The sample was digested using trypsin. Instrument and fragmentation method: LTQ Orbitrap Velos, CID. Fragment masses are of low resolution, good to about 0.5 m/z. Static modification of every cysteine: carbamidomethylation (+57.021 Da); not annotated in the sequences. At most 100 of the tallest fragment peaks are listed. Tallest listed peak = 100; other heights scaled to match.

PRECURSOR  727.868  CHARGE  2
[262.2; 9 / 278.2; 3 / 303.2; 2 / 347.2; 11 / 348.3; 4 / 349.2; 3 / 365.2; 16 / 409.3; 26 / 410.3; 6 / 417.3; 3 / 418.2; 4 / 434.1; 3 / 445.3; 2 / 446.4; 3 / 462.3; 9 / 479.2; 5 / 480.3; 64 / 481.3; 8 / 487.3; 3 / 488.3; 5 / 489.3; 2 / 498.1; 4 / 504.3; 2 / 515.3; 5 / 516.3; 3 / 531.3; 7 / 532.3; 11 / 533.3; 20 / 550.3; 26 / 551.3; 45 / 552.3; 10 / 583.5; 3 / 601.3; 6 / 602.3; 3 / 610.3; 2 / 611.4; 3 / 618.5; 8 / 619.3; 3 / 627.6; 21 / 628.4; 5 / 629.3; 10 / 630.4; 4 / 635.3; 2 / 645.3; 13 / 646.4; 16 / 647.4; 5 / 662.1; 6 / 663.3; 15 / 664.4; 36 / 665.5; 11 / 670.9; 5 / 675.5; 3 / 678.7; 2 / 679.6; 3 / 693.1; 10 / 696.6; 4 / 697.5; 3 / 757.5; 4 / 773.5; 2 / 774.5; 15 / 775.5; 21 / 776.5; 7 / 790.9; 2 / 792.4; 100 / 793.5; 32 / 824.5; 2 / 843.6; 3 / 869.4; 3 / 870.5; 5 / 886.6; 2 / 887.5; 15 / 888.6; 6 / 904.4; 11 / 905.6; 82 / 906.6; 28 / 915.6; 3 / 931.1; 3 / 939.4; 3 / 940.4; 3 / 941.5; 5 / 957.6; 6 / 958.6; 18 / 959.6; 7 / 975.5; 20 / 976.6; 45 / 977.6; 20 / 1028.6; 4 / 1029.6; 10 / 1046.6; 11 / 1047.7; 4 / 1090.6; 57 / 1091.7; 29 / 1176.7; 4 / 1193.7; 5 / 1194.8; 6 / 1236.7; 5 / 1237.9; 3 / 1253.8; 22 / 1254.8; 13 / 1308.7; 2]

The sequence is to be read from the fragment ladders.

The precursor ion at m/z 727.868 carries charge 2+, so its neutral mass is 1453.721 Da.

Beginning at water plus a proton (19.018), read the y ions from the C-terminus:
y2 262.2: +243.2 = maybe D + K/Q, or E + N, or G + W, or R + S; order not shown
y3 409.3: +147.1 = F
y4 480.3: +71.0 = A
y5 551.3: +71.0 = A
y6 664.4: +113.1 = L/I
y7 792.4: +128.0 = K/Q
y8 905.6: +113.2 = L/I
y9 976.6: +71.0 = A
y10 1090.6: +114.0 = N
y11 1253.8: +163.2 = Y
Difference between MH+ and the last y ion: 200.9 = maybe N + S; order not shown

b series, read from the N-terminus, starting from a proton (1.007):
b? 365.2: +364.2 = an unresolved gap
b? 479.2: +114.0 = N
b? 550.3: +71.1 = A
b? 663.3: +113.0 = L/I
b? 904.4: +241.1 = maybe K/Q + L/I; order not shown
b? 975.5: +71.1 = A
b? 1046.6: +71.1 = A
b? 1193.7: +147.1 = F
b? 1308.7: +115.0 = D
Mass difference, last b ion to MH+ minus H2O: 128.0 = K/Q

The steps fix [gap 200.9]YNAL(K/Q)LAAFD(K/Q), where a mass stands for residues that they leave open. Read L as L or I.

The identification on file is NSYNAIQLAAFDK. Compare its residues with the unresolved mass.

NS accounts for the 200.9 gap (calc. 201.075).
Its calculated mass is 1453.720 Da, and the precursor gives 1453.721.

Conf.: 99%
Ions assigned: 262.2: y2 | 347.2: b3-H2O | 365.2: b3 | 409.3: y3 | 410.3: y3 isotope | 462.3: b4-NH3 or y4-H2O | 479.2: b4 | 480.3: y4 | 481.3: y4 isotope | 532.3: b5-H2O | 533.3: b5-NH3 | 550.3: b5 | 551.3: y5 | 552.3: y5 isotope | 618.5: y11-H2O++ | 627.6: y11++ | 635.3: a6 | 645.3: b6-H2O | 646.4: b6-NH3 or y6-H2O | 663.3: b6 | 664.4: y6 | 665.5: y6 isotope | 670.9: y12++ | 774.5: y7-H2O or b7-NH3 | 775.5: y7-NH3 | 776.5: y7-NH3 isotope | 792.4: y7 | 793.5: y7 isotope | 886.6: b8-H2O | 887.5: y8-H2O or b8-NH3 | 904.4: b8 | 905.6: y8 | 906.6: y8 isotope | 957.6: b9-H2O | 958.6: y9-H2O or b9-NH3 | 975.5: b9 | 976.6: y9 | 977.6: y9 isotope | 1028.6: b10-H2O | 1029.6: b10-NH3 | 1046.6: b10 | 1047.7: b10 isotope | 1090.6: y10 | 1091.7: y10 isotope | 1176.7: b11-NH3 | 1193.7: b11 | 1236.7: y11-NH3 | 1253.8: y11 | 1254.8: y11 isotope | 1308.7: b12